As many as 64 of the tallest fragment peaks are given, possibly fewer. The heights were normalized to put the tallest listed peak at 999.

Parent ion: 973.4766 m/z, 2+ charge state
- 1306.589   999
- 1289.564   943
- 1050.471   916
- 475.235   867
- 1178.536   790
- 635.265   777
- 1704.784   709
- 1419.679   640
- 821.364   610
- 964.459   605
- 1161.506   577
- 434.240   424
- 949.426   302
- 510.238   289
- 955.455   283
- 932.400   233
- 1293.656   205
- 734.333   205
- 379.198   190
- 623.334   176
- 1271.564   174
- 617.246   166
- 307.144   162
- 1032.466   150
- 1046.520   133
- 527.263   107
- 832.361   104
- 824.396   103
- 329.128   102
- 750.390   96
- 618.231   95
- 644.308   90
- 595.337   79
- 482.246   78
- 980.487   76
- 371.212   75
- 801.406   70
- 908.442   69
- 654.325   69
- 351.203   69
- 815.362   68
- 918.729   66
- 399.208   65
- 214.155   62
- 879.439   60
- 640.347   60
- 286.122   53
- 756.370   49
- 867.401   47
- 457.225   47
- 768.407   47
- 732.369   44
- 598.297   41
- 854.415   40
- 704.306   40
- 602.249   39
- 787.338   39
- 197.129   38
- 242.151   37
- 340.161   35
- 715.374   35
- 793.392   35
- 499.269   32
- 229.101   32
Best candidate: QIGPMIQQTQSVC(+57.02)PAC(+57.02)K
How sure: 90%
Calculated mass: 1944.9220 Da | Matched intensity: 81% | Backbone bonds with an ion: 12 of 16 | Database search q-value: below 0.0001 | Taxon: Toxoplasma gondii | Order not fixed by the main ion series: Q1-I2, P4-M5, P14-A15, C16-K17
Fragment matches: {"a2": 214.155, "internal PM": 229.101, "b2": 242.151, "internal GPM": 286.122, "y2": 307.144, "internal C(+57.02)PA": 329.128, "b4-NH3": 379.198, "internal IGPM": 399.208, "y4-H2O": 457.225, "y4": 475.235, "a5": 499.269, "b5-NH3": 510.238, "b5": 527.263, "y5-NH3": 618.231, "y5": 635.265, "b6": 640.347, "y6": 734.333, "b7-H2O": 750.390, "b7": 768.407, "y7": 821.364, "y14²⁺": 824.396, "b8-NH3": 879.439, "y8-NH3": 932.400, "y8": 949.426, "p-H2O²⁺": 964.459, "b9-NH3": 980.487, "y9-H2O": 1032.466, "y9": 1050.471, "y10-NH3": 1161.506, "y10": 1178.536, "y11-NH3": 1289.564, "b12-H2O": 1293.656, "y11": 1306.589, "y12": 1419.679, "y15": 1704.784}

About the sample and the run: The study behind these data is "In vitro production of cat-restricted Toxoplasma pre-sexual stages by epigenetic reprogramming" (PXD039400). Species listed for the study: Homo sapiens and Toxoplasma gondii RH. Recorded for this sample: strain: RH AP2XII-1 mAID / AP2XI-2 mAID; material: infected human foreskin fibroblast cells; genotype: AP2XII-1 and AP2XI-2 conditional double knockdown (auxin-inducible degron); treatment: indole-3-acetic acid (AP2 depletion); time: 48 h; medium: DMEM with 10% fetal bovine serum. Proteolysis: trypsin. Analysis was carried out on Q Exactive HF.